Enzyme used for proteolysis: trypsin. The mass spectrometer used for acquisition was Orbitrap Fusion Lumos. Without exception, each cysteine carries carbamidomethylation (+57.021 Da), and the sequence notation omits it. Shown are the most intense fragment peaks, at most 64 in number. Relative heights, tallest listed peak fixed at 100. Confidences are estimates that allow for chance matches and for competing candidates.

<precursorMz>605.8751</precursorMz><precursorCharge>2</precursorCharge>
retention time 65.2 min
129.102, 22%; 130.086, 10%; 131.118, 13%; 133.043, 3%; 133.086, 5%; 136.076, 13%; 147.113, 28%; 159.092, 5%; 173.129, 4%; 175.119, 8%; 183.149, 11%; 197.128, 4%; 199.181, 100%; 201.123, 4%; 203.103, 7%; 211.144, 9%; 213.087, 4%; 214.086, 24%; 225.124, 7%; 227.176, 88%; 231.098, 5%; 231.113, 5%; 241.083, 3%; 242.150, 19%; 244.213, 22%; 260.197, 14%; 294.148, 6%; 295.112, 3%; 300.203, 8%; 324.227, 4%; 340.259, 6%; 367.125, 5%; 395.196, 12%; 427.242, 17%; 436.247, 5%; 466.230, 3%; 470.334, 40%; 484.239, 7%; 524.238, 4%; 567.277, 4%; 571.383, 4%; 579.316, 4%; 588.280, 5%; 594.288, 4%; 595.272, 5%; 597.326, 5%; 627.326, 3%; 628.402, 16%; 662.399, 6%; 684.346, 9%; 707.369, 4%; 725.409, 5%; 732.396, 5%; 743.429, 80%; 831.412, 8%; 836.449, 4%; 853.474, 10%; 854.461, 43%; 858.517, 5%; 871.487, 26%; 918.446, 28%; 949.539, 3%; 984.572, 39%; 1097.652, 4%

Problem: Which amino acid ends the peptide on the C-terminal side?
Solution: Lysine, K.

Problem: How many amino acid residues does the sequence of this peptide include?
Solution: A total of 11 residues.

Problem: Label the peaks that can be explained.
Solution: 147.113 y(1) | 260.197 y(2) | 470.334 y(4) | 571.383 y(5) | 628.402 y(6) | 743.429 y(7) | 871.487 y(8) | 436.247 y(8)^2 | 984.572 y(9) | 1097.652 y(10) | 227.176 b(2) | 340.259 b(3) | 129.102 y(1)-18 | 130.086 y(1)-17 | 853.474 y(8)-18 | 854.461 y(8)-17 | 427.242 y(8)-18^2 | 199.181 a(2) | 183.149 int PI-28 | 211.144 int PI | 242.150 int LQ | 324.227 int PII

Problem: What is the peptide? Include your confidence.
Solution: LLLQN(+0.98)GTPIIK (confidence 0.99)

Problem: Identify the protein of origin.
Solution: HEAT repeat domain containing protein (EHI_069480, C4LWN6), residues 360 to 370.